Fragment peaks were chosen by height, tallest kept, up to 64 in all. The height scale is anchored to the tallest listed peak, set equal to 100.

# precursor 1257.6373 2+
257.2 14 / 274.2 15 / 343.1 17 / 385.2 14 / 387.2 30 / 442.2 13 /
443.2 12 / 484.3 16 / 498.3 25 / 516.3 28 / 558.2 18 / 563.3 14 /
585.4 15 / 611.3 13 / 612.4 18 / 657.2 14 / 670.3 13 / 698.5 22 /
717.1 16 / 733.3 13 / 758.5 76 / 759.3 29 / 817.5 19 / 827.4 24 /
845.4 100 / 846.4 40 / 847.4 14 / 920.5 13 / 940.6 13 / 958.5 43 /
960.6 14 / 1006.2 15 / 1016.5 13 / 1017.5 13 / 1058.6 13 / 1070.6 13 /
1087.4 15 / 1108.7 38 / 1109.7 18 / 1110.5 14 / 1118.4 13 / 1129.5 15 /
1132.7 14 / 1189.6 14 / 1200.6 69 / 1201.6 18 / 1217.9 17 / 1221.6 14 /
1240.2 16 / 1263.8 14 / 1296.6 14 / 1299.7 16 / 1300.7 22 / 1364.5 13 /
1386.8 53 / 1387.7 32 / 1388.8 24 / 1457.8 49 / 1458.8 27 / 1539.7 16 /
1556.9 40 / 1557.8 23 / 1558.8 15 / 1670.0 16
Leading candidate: EISGEISEIVASVNQLSPEEQQK (very strong)
Modifications: none | Protein's organism: Nitrosopumilus maritimus | Measured neutral mass: 2513.260 Da
Peak identities: y2-H2O (257.2), y3-H2O (385.2), b4 (387.2), b5-H2O (498.3), b5 (516.3), b6-H2O (611.3), b6-NH3 (612.4), b7-H2O (698.5), y6 (758.5), y6 isotope (759.3), a8 (817.5), b8-H2O or y7-H2O (827.4), y7 or b8 (845.4), b9-H2O or y8-H2O (940.6), y8 or b9 (958.5), y10 (1200.6), y10 isotope (1201.6), y11 (1299.7), y12 (1386.8), y12 isotope (1387.7), y13 (1457.8), y13 isotope (1458.8), b15-NH3 or y14-NH3 (1539.7), y14 (1556.9), y14 isotope (1557.8), y15 (1670.0)

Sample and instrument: In terms of species, the sample is from Nitrosopumilus maritimus SCM1. Sample conditions: strain: SCM1; material: whole cells; medium: trace metal clean medium with 1 mM ammonia. The proteins underwent trypsin digestion. MS used: Orbitrap Fusion. Fragments were measured at unit resolution, so match them within 0.5 m/z.